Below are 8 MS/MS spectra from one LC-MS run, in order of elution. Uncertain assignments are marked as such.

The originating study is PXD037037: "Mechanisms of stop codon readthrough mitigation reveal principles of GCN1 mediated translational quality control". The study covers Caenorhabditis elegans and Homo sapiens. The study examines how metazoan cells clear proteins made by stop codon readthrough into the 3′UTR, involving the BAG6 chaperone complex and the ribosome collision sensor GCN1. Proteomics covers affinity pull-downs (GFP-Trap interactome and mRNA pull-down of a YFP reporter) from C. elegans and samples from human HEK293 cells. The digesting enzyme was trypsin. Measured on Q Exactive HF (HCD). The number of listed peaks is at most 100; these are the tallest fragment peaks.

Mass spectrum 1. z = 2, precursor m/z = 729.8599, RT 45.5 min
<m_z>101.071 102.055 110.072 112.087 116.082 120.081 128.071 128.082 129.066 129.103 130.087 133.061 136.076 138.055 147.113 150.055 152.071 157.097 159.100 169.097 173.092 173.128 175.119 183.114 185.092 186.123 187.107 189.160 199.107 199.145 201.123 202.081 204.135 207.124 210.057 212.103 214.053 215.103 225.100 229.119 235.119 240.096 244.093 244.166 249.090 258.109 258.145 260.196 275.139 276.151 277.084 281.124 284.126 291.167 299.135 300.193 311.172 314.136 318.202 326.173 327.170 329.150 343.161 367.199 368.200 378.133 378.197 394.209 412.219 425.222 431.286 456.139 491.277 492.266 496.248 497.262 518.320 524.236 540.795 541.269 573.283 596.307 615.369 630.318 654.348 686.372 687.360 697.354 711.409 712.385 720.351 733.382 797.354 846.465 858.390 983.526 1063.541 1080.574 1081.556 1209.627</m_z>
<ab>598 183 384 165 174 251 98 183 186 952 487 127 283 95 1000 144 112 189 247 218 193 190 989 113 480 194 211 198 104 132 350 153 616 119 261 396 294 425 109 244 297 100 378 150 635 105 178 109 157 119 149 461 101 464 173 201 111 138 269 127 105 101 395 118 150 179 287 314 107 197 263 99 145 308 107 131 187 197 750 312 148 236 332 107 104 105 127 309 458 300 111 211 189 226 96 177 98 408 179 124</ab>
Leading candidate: TM[+15.9949]EPHLQNLSSGK with an M+1 precursor (near certain)
Share of listed intensity explained: 40% | Bonds covered: 10 of 12 | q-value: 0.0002 | Observed mass: 1457.705 Da (M+1 peak)
Marked peaks: 101.071 = immonium Q, 102.055 = immonium E, 110.072 = immonium H, 129.103 = y(1)-18, 130.087 = y(1)-17, 147.113 = y(1), 185.092 = b(2)-64, 186.123 = y(2)-18, 187.107 = y(2)-17, 204.135 = y(2), 249.090 = b(2), 291.167 = y(3), 314.136 = b(3)-64, 367.199 = y(7)^2, 378.133 = b(3), 378.197 = y(4), 491.277 = y(5), 492.266 = y(9)^2, 540.795 = y(10)^2, 596.307 = y(11)-18^2, 697.354 = precursor-64^2, 720.351 = precursor-18^2, 733.382 = y(7), 846.465 = y(8), 983.526 = y(9), 1063.541 = y(10)-17, 1080.574 = y(10), 1209.627 = y(11)

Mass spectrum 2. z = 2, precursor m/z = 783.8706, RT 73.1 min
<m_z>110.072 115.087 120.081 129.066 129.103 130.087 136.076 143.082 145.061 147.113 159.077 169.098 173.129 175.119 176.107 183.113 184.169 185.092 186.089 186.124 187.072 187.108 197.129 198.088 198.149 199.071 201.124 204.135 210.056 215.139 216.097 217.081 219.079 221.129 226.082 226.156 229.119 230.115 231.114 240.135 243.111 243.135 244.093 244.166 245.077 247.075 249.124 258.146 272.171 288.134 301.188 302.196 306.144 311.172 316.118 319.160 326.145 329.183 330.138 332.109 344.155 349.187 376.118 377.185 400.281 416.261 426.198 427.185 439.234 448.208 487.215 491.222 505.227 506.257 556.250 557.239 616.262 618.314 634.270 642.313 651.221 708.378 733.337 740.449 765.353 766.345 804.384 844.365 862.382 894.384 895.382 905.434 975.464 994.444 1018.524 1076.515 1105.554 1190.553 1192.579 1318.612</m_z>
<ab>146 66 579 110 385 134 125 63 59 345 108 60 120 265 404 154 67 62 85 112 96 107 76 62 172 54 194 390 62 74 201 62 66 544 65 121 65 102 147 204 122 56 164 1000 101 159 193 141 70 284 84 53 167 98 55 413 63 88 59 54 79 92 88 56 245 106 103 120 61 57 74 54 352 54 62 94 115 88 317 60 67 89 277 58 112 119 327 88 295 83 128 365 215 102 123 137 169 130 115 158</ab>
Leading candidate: LSGANEVEGSDFDPK with an M+2 precursor (very likely)
Share of listed intensity explained: 29% | Bonds covered: 7 of 14 | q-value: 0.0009 | Observed mass: 1565.727 Da (M+2 peak)
Marked peaks: 120.081 = immonium F, 129.103 = y(1)-18, 130.087 = y(1)-17, 147.113 = y(1), 173.129 = a(2), 183.113 = b(2)-18, 198.088 = internal-SGA-18, 201.124 = b(2), 216.097 = internal-SGA, 226.156 = y(2)-18, 240.135 = b(3)-18, 243.111 = internal-GAN, 244.166 = y(2), 258.146 = b(3), 301.188 = a(4), 311.172 = b(4)-18, 329.183 = b(4), 426.198 = b(5)-17, 506.257 = y(4), 894.384 = y(8), 895.382 = y(8)+i

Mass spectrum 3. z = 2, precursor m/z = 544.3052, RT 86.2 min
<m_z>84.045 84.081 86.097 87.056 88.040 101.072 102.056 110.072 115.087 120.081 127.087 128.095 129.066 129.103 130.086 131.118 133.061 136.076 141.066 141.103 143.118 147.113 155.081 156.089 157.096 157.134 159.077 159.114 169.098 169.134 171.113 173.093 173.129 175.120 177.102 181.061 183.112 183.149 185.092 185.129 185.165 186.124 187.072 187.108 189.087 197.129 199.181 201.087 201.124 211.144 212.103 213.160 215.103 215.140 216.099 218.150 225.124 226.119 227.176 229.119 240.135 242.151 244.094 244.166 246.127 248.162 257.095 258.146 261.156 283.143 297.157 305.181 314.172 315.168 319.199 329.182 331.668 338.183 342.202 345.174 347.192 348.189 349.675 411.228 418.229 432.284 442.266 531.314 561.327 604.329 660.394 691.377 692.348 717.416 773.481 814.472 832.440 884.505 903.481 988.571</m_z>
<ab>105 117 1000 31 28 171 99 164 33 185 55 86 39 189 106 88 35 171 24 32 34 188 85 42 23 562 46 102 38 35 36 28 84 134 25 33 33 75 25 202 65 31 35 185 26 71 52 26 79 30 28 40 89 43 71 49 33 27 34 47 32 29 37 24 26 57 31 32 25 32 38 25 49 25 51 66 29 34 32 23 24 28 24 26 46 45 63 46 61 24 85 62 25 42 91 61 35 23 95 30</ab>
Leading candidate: AIADSVLAEAK (near certain)
Precursor error: +3.5 ppm | Share of listed intensity explained: 43% | Bonds covered: 8 of 10 | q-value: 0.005 | Observed mass: 1086.596 Da | Specificity: one end was not made by the enzyme
Marked peaks: 84.045 = immonium E-18, 84.081 = immonium K-17, 86.097 = immonium L/I, 88.040 = immonium D, 102.056 = immonium E, 129.103 = y(1)-18, 130.086 = y(1)-17, 147.113 = y(1), 157.134 = a(2), 185.129 = b(2), 201.124 = y(2)-17, 218.150 = y(2), 314.172 = internal-LAE, 329.182 = y(3)-18, 347.192 = y(3), 418.229 = y(4), 531.314 = y(5), 717.416 = y(7), 832.440 = y(8), 903.481 = y(9)

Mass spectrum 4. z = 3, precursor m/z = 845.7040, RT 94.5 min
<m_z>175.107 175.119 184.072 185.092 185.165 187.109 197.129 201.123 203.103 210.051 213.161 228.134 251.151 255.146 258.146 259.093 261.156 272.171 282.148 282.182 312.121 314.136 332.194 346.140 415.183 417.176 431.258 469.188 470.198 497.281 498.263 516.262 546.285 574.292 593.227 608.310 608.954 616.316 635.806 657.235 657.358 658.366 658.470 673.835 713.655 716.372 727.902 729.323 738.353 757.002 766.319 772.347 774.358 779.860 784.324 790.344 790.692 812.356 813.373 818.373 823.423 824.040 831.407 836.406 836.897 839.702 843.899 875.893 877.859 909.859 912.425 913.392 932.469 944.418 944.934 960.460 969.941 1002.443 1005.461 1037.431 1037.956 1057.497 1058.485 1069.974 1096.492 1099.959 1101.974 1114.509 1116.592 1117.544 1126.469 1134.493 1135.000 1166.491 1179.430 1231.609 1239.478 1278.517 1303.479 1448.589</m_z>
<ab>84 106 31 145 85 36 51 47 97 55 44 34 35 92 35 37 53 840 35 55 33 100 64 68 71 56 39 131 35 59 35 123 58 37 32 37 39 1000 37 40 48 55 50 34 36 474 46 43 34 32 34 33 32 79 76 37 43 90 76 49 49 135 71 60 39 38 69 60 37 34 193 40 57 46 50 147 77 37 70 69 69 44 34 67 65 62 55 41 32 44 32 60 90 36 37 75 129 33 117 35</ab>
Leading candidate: TTEEADHQM[+15.9949]EDPFRDPFAEPR with an M+1 precursor (near certain)
Share of listed intensity explained: 56% | Bonds covered: 11 of 20 | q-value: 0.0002 | Observed mass: 2534.090 Da (M+1 peak)
Marked peaks: 175.107 = a(2), 175.119 = y(1), 185.092 = b(2)-18, 203.103 = b(2), 255.146 = y(2)-17, 259.093 = internal-EE, 272.171 = y(2), 314.136 = b(3)-18, 616.316 = y(10)^2, 673.835 = y(11)^2, 716.372 = y(6), 738.353 = y(12)^2, 784.324 = b(7), 813.373 = y(7)-18, 824.040 = precursor-64^3, 831.407 = y(7), 839.702 = precursor-17^3, 843.899 = y(14)-64^2, 875.893 = y(14)^2, 909.859 = b(15)^2, 912.425 = y(15)-64^2, 944.418 = y(15)^2, 1069.974 = y(18)-64^2, 1101.974 = y(18)^2, 1117.544 = y(9)-17, 1134.493 = y(19)-64^2, 1135.000 = y(19)-64^2+i, 1166.491 = y(19)^2, 1231.609 = y(10), 1239.478 = b(11)-64, 1303.479 = b(11)

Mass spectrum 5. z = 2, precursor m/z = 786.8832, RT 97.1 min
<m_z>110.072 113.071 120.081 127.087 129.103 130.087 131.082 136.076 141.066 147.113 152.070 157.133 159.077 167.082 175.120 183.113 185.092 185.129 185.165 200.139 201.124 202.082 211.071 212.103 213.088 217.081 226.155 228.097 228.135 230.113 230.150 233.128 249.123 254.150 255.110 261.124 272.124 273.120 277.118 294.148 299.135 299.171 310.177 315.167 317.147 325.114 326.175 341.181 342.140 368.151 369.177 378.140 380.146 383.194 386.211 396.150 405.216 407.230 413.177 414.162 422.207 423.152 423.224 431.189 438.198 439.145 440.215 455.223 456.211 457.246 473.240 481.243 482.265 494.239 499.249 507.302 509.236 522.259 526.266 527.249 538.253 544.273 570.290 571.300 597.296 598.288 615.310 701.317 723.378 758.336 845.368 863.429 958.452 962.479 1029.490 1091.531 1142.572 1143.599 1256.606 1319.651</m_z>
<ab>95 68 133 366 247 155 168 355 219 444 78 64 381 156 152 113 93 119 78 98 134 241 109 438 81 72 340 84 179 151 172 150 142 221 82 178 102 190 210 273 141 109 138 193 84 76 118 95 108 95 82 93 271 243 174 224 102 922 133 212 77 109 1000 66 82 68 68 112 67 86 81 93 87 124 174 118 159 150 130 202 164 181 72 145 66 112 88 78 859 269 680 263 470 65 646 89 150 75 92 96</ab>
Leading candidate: ASASNLAISGYDP[+15.9949]YK (likely)
Observed mass: 1571.752 Da
Marked peaks: 129.103 = y(1)-18, 130.087 = y(1)-17, 131.082 = a(2), 136.076 = immonium Y, 141.066 = b(2)-18, 147.113 = y(1), 157.133 = internal-LA-28, 159.077 = b(2), 183.113 = internal-IS-18, 185.129 = internal-LA, 200.139 = internal-NL-28, 201.124 = internal-IS, 202.082 = internal-SN, 212.103 = b(3)-18, 228.135 = internal-NL, 230.113 = b(3), 249.123 = internal-P[+15.9949]Y-28, 255.110 = internal-ASN-18, 273.120 = internal-ASN, 277.118 = internal-P[+15.9949]Y, 299.135 = b(4)-18, 299.171 = internal-NLA, 310.177 = y(2), 315.167 = internal-SNL, 317.147 = b(4), 405.216 = y(3)-18, 413.177 = b(5)-18, 414.162 = b(5)-17, 423.152 = internal-SGYD, 423.224 = y(3), 431.189 = b(5), 526.266 = b(6)-18, 527.249 = b(6)-17, 538.253 = y(4), 544.273 = b(6), 597.296 = b(7)-18, 598.288 = b(7)-17, 615.310 = b(7), 701.317 = y(5), 758.336 = y(6), 845.368 = y(7), 958.452 = y(8), 1029.490 = y(9), 1142.572 = y(10), 1256.606 = y(11)

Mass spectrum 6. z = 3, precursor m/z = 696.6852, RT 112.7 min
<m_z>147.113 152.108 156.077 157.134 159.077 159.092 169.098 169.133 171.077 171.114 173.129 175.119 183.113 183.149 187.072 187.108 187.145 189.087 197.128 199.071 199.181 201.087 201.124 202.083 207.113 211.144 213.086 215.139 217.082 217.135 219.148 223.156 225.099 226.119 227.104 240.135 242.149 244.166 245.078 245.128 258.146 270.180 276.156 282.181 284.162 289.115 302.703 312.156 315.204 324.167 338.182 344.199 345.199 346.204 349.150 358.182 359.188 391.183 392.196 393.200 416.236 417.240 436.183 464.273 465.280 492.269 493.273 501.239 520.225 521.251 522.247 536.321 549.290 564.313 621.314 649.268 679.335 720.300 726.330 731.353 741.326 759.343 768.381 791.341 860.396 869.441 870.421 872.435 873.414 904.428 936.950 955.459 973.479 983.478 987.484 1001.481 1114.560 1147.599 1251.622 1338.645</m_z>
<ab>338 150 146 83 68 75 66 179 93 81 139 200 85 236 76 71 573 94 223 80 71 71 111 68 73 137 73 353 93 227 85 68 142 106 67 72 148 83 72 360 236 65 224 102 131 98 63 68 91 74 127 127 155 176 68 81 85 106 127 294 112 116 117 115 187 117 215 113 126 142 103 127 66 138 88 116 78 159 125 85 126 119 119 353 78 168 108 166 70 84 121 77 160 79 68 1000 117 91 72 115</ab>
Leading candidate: LTSSNFVSHIPIAAEEDEK with an M+1 precursor (near certain)
Share of listed intensity explained: 40% | Bonds covered: 14 of 18 | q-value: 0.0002 | Observed mass: 2087.034 Da (M+1 peak)
Marked peaks: 147.113 = y(1), 187.145 = a(2), 197.128 = b(2)-18, 215.139 = b(2), 258.146 = y(2)-18, 276.156 = y(2), 282.181 = internal-PIA, 284.162 = b(3)-18, 289.115 = internal-SSN, 324.167 = internal-VSH, 338.182 = internal-SHI, 349.150 = internal-SNF, 391.183 = y(3), 436.183 = internal-SSNF, 501.239 = y(9)^2, 520.225 = y(4), 649.268 = y(5), 720.300 = y(6), 791.341 = y(7), 904.428 = y(8), 936.950 = y(17)^2, 955.459 = b(9)-18, 973.479 = b(9), 983.478 = y(9)-18, 987.484 = y(18)^2, 1001.481 = y(9), 1114.560 = y(10), 1251.622 = y(11), 1338.645 = y(12)

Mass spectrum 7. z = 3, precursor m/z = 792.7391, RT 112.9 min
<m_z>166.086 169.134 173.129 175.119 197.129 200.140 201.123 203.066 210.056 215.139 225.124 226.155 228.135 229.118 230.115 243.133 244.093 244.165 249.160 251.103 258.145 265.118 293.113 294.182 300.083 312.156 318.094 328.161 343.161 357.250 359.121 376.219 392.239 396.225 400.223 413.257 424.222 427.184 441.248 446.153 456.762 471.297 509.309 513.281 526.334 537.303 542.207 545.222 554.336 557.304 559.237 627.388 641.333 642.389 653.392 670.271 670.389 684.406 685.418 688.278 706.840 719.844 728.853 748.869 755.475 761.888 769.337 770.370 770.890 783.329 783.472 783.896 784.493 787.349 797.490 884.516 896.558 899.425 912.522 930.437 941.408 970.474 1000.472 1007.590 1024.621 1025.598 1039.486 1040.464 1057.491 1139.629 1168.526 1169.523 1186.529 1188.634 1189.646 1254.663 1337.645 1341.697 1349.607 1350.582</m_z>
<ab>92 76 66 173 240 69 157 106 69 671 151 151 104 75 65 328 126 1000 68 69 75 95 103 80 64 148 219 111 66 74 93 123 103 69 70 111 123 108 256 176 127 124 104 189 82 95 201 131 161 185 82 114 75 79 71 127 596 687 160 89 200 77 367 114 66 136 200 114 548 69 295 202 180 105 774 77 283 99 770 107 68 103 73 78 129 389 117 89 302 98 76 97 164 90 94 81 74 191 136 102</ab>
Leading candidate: RTELGIIELYEGTEEQHTQK with an M+2 precursor (near certain)
Share of listed intensity explained: 27% | Bonds covered: 13 of 19 | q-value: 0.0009 | Observed mass: 2375.195 Da (M+2 peak)
Marked peaks: 258.145 = y(2)-17, 376.219 = y(3), 392.239 = b(7)^2, 456.762 = b(8)^2, 513.281 = y(4), 557.304 = b(5), 641.333 = y(5), 670.389 = b(6), 755.475 = a(7), 770.370 = y(6), 783.472 = b(7), 787.349 = y(13)-18^2, 884.516 = a(8), 899.425 = y(7), 912.522 = b(8), 1000.472 = y(8), 1007.590 = b(9)-18, 1025.598 = b(9), 1039.486 = y(9)-18, 1040.464 = y(9)-17, 1057.491 = y(9), 1168.526 = y(10)-18, 1169.523 = y(10)-17, 1186.529 = y(10), 1349.607 = y(11)

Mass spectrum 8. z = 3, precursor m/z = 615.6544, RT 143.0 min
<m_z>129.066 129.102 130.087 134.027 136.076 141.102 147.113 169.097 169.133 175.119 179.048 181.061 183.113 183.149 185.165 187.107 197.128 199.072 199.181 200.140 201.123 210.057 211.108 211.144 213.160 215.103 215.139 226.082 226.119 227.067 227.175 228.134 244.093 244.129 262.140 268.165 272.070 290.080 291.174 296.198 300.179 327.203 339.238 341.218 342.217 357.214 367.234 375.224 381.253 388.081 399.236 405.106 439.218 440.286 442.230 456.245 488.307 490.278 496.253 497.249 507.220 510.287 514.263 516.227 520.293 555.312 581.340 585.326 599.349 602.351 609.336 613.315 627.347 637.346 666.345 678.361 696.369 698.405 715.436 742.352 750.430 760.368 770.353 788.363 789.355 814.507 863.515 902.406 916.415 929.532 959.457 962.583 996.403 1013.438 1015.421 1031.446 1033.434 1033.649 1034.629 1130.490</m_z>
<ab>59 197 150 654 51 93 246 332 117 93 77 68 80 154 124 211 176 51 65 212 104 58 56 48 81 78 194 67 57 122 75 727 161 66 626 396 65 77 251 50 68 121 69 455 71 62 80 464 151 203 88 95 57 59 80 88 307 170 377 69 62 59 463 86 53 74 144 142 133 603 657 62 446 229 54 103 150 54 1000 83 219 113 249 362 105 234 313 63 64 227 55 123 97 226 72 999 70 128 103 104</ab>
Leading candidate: ELRDIC[+57.0215]Q[+0.9840]DVLNLLDK (near certain)
Precursor error: +3.5 ppm | Share of listed intensity explained: 60% | Bonds covered: 11 of 14 | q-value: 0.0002 | Observed mass: 1843.941 Da
Marked peaks: 129.102 = y(1)-18, 130.087 = y(1)-17, 147.113 = y(1), 185.165 = internal-VL-28, 187.107 = internal-DV-28, 199.181 = internal-LL-28, 200.140 = internal-LN-28, 213.160 = internal-VL, 215.103 = internal-DV, 215.139 = a(2), 227.175 = internal-LL, 228.134 = internal-LN, 244.129 = y(2)-18, 262.140 = y(2), 290.080 = internal-C[+57.0215]Q[+0.9840], 327.203 = internal-VLN, 341.218 = internal-LNL, 357.214 = y(3)-18, 375.224 = y(3), 399.236 = b(3), 405.106 = internal-C[+57.0215]Q[+0.9840]D, 440.286 = internal-VLNL, 442.230 = internal-DVLN, 456.245 = internal-NLLD, 488.307 = y(4), 496.253 = b(4)-18, 507.220 = b(8)-18^2, 514.263 = b(4), 516.227 = b(8)^2, 585.326 = y(5)-17, 599.349 = a(5), 602.351 = y(5), 609.336 = b(5)-18, 627.347 = b(5), 666.345 = y(11)^2, 698.405 = y(6)-17, 715.436 = y(6), 770.353 = b(6)-17, 814.507 = y(7), 916.415 = b(7), 929.532 = y(8), 1013.438 = b(8)-18, 1031.446 = b(8)